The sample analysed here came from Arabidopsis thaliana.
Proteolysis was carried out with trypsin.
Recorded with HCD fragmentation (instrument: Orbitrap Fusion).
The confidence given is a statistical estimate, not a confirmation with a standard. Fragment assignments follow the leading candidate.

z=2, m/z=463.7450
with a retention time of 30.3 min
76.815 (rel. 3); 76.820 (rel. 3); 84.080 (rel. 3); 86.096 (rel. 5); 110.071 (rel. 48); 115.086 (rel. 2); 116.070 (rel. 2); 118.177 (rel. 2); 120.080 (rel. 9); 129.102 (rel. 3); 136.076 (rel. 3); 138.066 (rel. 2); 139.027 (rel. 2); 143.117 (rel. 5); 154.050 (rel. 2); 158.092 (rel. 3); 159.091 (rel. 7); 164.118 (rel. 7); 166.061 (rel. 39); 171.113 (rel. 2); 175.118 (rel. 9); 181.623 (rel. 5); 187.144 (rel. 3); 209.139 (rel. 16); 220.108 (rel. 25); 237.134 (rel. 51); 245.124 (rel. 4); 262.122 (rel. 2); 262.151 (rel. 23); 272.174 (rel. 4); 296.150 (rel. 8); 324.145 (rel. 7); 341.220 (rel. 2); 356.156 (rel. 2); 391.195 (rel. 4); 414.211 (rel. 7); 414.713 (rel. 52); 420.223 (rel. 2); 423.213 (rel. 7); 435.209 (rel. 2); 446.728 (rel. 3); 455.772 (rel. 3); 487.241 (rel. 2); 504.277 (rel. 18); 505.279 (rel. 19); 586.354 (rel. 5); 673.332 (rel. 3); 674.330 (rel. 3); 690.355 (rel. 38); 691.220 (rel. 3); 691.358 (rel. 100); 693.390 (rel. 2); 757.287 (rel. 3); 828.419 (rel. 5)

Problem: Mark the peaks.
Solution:
mz,ion
175.118,y1+
262.151,y2+
391.195,y3+
504.277,y4+
690.355,y5+
414.211,y6++
237.134,b2+
423.213,b3+
158.092,y1-NH3+
245.124,y2-NH3+
673.332,y5-NH3+
209.139,a2+
296.150,int. HW-CO
324.145,int. HW
86.096,immonium L/I
110.071,immonium H
159.091,immonium W

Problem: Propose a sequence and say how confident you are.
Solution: VHWLESR (very strong)

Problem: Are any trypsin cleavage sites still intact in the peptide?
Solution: No, none.